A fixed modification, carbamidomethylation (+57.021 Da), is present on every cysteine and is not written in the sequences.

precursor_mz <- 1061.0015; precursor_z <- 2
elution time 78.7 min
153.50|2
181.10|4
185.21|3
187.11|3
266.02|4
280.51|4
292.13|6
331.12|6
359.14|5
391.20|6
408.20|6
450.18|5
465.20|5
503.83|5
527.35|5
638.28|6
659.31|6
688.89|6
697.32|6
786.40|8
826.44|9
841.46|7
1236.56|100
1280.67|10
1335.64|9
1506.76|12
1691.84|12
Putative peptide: VSQDWGLVPFYETSAMYK (about even)
Peak identities: b2 at 187.11, internal-SQD at 331.12, internal-PFYET at 638.28, y11-18(2+) at 659.31, y10 at 1236.56, y11 at 1335.64, y14 at 1691.84

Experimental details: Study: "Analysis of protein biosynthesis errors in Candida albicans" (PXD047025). The sample was sourced from Candida albicans. Sample details: strain: T0; genotype: wild type; material: cells; medium: YPD; time: exponential phase (OD 1.0-1.5). Proteins were digested with trypsin. Source instrument: Q Exactive.